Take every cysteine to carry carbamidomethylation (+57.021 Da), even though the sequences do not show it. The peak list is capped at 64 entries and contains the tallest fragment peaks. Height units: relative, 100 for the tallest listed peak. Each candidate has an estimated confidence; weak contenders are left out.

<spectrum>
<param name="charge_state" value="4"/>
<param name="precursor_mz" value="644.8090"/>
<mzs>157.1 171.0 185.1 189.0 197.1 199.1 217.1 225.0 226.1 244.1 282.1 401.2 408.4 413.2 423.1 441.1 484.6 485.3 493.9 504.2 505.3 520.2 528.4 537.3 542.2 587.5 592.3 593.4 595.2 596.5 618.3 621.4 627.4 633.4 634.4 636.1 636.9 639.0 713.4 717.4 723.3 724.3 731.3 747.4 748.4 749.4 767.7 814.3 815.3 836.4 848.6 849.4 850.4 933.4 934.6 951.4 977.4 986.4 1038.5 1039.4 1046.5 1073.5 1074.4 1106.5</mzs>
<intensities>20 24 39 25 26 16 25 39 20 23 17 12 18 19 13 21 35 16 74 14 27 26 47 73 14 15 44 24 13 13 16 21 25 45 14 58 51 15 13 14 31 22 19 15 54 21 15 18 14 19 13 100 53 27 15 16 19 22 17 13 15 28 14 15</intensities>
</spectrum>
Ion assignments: 171.0 [b2-18]; 185.1 [y1]; 189.0 [b2]; 413.2 [b4-17]; 505.3 [y4]; 592.3 [y5]; 723.3 [y6]; 836.4 [y7]; 933.4 [y8-18]; 934.6 [y8-18 iso1]; 951.4 [y8]; 1038.5 [y9]; 1039.4 [y9 iso1]; 1106.5 [b10-17]
Candidates, best first:
1. STQIENQHQGAQDTSDLMSPSK(+8.01)R(+10.01)	high
Formula: C90[13C]12H168N28[15N]6O41S
Cleavages seen: 8 of 22
Protein: Integrator complex subunit 10 (INTS10, Q9NVR2)
Residues: 213-235
Protein's organism: Homo sapiens
Order not fixed by the main ion series: S1-T2, Q3-T14, P20-K22

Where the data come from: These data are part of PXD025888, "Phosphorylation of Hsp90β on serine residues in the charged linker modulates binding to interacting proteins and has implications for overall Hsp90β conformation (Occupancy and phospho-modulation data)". Sample source (organism): Homo sapiens. Instrument for these spectra: Orbitrap Fusion. The fragment scans are low resolution (about ±0.5 m/z).